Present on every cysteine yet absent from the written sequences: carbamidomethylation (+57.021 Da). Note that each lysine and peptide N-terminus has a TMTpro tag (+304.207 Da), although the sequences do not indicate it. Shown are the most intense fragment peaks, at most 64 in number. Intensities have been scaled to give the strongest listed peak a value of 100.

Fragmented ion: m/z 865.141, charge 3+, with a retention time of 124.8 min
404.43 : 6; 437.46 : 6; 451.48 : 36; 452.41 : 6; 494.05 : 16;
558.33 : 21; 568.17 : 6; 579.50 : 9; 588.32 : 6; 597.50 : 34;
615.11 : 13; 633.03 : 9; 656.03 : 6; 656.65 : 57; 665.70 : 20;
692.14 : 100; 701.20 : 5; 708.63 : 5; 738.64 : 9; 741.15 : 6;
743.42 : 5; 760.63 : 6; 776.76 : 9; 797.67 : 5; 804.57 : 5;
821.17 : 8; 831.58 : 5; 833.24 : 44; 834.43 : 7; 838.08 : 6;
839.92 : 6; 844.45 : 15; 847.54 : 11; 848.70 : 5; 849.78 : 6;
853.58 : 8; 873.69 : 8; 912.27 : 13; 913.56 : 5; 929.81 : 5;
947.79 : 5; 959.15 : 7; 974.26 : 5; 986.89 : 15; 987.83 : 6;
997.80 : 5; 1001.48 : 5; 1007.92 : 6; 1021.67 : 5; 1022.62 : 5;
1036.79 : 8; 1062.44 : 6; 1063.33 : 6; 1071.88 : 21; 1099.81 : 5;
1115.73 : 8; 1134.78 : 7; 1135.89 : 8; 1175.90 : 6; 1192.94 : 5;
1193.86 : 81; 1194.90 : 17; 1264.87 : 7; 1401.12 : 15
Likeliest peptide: VCPVLIELTAPDSNDDVK 99%
PTMs: only the fixed ones
Order taken from the database: C2-V4, E7-L8, P11-V17
Annotated peaks:
- b1, 404.43
- y1, 451.48
- y1 isotope, 452.41
- b6++, 494.05
- y8++, 597.50
- b8++, 615.11
- y9++, 633.03
- b9-H2O++, 656.65
- y3 or b9++, 665.70
- b10-H2O++, 692.14
- b10++, 701.20
- b4, 760.63
- y12++, 804.57
- b5, 873.69
- b6, 986.89
- b6 isotope, 987.83
- y8-H2O, 1175.90
- y8, 1193.86
- y8 isotope, 1194.90
- y9, 1264.87
- b10, 1401.12

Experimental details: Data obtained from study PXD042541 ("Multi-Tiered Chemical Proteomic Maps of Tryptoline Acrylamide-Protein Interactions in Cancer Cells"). Taxon: Homo sapiens. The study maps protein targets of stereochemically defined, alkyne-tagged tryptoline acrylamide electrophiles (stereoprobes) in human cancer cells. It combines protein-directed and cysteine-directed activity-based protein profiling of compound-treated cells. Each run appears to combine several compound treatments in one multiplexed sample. Experimental condition: strain: Ramos; material: cells. Digestion enzyme: trypsin. Fragmented using CID. The fragment scans are low resolution (about ±0.5 m/z).